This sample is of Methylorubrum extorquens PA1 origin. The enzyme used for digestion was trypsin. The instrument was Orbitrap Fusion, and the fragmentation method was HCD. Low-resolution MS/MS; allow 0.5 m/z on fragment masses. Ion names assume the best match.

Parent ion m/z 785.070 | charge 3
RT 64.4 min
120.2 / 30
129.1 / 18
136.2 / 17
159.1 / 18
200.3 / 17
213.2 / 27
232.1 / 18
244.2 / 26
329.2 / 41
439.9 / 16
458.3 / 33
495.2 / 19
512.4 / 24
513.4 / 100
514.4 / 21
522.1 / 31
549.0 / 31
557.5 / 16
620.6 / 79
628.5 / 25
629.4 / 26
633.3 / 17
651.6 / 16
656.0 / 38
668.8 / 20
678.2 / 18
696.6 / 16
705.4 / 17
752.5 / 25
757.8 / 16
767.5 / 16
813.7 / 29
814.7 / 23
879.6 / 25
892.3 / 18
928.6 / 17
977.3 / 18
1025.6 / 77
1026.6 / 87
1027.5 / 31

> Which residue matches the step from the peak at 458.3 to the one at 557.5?
A difference of 99.2 is observed; it matches valine (V), residue mass 99.1.

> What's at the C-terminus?
Arginine (R).

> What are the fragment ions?
y2+ = 232.1, y4+ = 458.3, y5+ = 557.5, y6+ = 628.5, y9+ = 928.6, y10+ = 1025.6, y11++ = 549.0, y13++ = 656.0, y15++ = 757.8, b4+ = 512.4, b9++ = 522.1, b11++ = 629.4, b4-NH3+ = 495.2, b11-H2O++ = 620.6, F immonium = 120.2

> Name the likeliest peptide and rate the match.
QVQRPDDGFVDAPDGQAVLLGR
Probability: 99%

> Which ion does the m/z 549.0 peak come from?
The ion y11++ gives the peak at m/z 549.0; it corresponds to the last 11 residues (APDGQAVLLGR), charge 2+.

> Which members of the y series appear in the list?
y2, y4, y5, y6, y9, y10, y11, y13 and y15.

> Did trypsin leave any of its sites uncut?
None were missed.